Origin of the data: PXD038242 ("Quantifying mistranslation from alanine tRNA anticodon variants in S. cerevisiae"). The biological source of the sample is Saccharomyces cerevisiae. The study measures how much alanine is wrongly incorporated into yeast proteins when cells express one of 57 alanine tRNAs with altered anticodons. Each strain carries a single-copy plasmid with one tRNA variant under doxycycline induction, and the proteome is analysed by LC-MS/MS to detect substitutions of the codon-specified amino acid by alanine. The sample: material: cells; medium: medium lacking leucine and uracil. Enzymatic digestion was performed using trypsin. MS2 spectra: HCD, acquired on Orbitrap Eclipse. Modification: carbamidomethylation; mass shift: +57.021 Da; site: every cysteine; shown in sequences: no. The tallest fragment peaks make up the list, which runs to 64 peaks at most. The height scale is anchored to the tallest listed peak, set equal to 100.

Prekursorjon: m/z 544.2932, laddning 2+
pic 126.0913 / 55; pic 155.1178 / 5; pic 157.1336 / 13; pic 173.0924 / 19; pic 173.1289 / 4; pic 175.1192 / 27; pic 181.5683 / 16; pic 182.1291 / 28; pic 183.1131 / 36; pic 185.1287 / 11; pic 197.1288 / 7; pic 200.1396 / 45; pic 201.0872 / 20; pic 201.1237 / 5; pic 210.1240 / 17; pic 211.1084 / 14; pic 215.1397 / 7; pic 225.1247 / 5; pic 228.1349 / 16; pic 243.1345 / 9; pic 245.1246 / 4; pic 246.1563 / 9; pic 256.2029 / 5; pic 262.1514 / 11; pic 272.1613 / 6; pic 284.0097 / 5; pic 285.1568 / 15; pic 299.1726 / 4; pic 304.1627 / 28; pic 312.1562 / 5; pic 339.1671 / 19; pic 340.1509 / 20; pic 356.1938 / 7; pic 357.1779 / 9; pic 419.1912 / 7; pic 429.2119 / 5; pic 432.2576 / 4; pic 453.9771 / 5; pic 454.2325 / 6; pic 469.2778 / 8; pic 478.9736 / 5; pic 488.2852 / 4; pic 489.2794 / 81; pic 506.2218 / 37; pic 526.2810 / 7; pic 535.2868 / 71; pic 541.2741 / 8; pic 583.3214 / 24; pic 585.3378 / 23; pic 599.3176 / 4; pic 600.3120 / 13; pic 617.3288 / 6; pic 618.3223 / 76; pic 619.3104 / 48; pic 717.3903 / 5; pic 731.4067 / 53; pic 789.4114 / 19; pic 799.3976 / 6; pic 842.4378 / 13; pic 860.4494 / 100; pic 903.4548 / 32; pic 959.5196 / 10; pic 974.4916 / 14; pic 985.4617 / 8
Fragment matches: imm K(ac)-NH3 126.09 | y_1 175.12 | a_2 200.14 | b_2-H2O 210.12 | b_2-NH3 211.11 | int(EL-CO) 215.14 | int(EL-H2O) 225.12 | b_2 228.13 | int(EL) 243.13 | y_2-NH3 245.12 | y_2 262.15 | b_3-H2O 339.17 | b_3-NH3 340.15 | b_3 357.18 | y_3 432.26 | y_4 489.28 | precursor-H2O++ 535.29 | y_5-H2O 600.31 | y_5 618.32 | y_6 731.41 | y_7-H2O 842.44 | y_7 860.45 | y_8 959.52
Best match: QVELEGK(+42.01)SR (very high)
Elemental formula: C45H78N14O17
Calculated monoisotopic mass: 1086.5669 Da
Bonds covered: 8 of 8
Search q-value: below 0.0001
Organism: Saccharomyces cerevisiae
Order not shown by the fragments: none